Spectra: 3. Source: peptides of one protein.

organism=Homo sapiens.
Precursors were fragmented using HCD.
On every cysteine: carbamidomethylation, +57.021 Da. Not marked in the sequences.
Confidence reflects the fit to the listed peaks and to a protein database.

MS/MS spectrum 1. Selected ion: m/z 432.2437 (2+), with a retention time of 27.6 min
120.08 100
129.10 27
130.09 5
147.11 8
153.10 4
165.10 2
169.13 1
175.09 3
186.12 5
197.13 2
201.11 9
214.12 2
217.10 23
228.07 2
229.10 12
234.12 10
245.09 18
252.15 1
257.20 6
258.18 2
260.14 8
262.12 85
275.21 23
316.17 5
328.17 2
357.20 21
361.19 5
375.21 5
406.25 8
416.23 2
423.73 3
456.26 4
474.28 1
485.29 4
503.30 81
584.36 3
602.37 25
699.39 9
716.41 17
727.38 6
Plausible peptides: {"FNVPMKK": "secure, 99%"}
Fragment matches:
120.08 100 Imm-F
129.10 27 y1-H2O
130.09 5 y1-NH3
147.11 8 y1
153.10 4 none
165.10 2 none
169.13 1 internal-VP-CO
175.09 3 none
186.12 5 internal-NV-CO
197.13 2 internal-VP
201.11 9 internal-PM-CO
214.12 2 internal-NV
217.10 23 none
228.07 2 none
229.10 12 internal-PM
234.12 10 a2
245.09 18 b2-NH3
252.15 1 y4(2+)
257.20 6 y2-H2O
258.18 2 y2-NH3
260.14 8 internal-MK
262.12 85 b2
275.21 23 y2
316.17 5 none
328.17 2 internal-VPM
357.20 21 internal-PMK
361.19 5 b3
375.21 5 none
406.25 8 y3
416.23 2 none
423.73 3 precursor-NH3(2+)
456.26 4 internal-VPMK
474.28 1 none
485.29 4 y4-H2O
503.30 81 y4
584.36 3 none
602.37 25 y5
699.39 9 y6-NH3
716.41 17 y6
727.38 6 none

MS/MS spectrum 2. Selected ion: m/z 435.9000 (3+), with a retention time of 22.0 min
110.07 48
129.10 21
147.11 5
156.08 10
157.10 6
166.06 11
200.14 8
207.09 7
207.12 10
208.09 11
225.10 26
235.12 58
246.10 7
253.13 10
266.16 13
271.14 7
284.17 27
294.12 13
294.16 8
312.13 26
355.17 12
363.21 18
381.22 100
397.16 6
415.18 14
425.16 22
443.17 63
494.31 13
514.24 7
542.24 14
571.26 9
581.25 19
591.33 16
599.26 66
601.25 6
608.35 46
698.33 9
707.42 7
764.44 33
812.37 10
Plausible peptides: {"HSSMVGVNLPHK": "probable, 90%"}
Fragment matches:
110.07 48 Imm-H
129.10 21 y1-H2O
147.11 5 y1
156.08 10 none
157.10 6 internal-VG
166.06 11 none
200.14 8 none
207.09 7 b2-H2O
207.12 10 internal-PH-CO
208.09 11 none
225.10 26 b2
235.12 58 internal-PH
246.10 7 none
253.13 10 none
266.16 13 y2-H2O
271.14 7 internal-GVN
284.17 27 y2
294.12 13 b3-H2O
294.16 8 none
312.13 26 b3
355.17 12 none
363.21 18 y3-H2O
381.22 100 y3
397.16 6 none
415.18 14 a4
425.16 22 b4-H2O
443.17 63 b4
494.31 13 y4
514.24 7 a5
542.24 14 b5
571.26 9 a6
581.25 19 b6-H2O
591.33 16 y5-NH3
599.26 66 b6
601.25 6 none
608.35 46 y5
698.33 9 b7
707.42 7 y6
764.44 33 y7
812.37 10 b8

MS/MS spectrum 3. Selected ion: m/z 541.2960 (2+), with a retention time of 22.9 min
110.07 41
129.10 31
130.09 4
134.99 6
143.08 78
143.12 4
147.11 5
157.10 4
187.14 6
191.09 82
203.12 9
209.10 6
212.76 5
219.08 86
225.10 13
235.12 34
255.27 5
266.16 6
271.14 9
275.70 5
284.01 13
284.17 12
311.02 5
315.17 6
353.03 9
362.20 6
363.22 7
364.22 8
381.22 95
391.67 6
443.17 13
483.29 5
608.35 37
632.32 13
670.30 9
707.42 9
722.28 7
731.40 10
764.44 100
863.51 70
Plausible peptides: {"SMVGVNLPHK": "secure, 99%"}
Fragment matches:
110.07 41 Imm-H
129.10 31 y1-H2O
130.09 4 y1-NH3
134.99 6 none
143.08 78 none
143.12 4 none
147.11 5 y1
157.10 4 internal-VG
187.14 6 none
191.09 82 a2
203.12 9 none
209.10 6 none
212.76 5 none
219.08 86 b2
225.10 13 none
235.12 34 internal-PH
255.27 5 none
266.16 6 y2-H2O
271.14 9 internal-GVN
275.70 5 none
284.01 13 none
284.17 12 y2
311.02 5 none
315.17 6 none
353.03 9 none
362.20 6 none
363.22 7 y3-H2O
364.22 8 none
381.22 95 y3
391.67 6 none
443.17 13 none
483.29 5 none
608.35 37 y5
632.32 13 none
670.30 9 none
707.42 9 y6
722.28 7 none
731.40 10 none
764.44 100 y7
863.51 70 y8

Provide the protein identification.
Phosphoglycerate kinase 2 (PGK2, P07205).

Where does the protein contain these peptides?
FNVPMKK (25-31), HSSMVGVNLPHK (173-184), SMVGVNLPHK (175-184).

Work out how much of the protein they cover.
Residues covered: 19; residues in the protein: 417; coverage: 5%.